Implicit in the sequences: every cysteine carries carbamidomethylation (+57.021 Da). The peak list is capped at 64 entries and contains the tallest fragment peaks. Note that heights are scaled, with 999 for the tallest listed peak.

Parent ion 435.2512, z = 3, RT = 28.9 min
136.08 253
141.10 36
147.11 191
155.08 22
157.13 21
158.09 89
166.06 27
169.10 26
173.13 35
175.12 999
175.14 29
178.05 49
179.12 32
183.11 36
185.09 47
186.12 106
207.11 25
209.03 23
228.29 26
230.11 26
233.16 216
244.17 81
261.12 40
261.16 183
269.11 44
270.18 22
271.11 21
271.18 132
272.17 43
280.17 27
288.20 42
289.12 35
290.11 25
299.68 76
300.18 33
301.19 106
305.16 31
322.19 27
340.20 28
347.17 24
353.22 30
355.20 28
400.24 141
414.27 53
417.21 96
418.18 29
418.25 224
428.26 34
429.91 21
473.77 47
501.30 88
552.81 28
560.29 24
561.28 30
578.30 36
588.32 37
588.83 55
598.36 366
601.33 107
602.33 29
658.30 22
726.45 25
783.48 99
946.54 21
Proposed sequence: KAGTYGKPSIGPK - firm, 99%
Elemental formula: C59H98N16O17; Mass error: +1.7 ppm; Source protein: Transgelin (732906, Q1HQ70)
Interpreted peaks: 136.08 is Y immonium, 147.11 is y_1, 183.11 is b_2-17, 230.11 is int(AGT), 244.17 is y_2, 299.68 is y_6(2+), 301.19 is y_3, 340.20 is b_4-18, 355.20 is int(PSIG), 414.27 is y_4, 473.77 is y_9(2+), 501.30 is y_5, 552.81 is y_11(2+), 560.29 is b_6-18, 598.36 is y_6, 726.45 is y_7, 783.48 is y_8, 946.54 is y_9

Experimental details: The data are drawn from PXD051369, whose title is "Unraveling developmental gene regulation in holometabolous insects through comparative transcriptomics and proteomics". Taxonomy: Bombyx mori. Sample details: material: whole animal; time: egg, freshly laid (white); stage: egg. The protease here was trypsin. Setup: Orbitrap Exploris 480, HCD.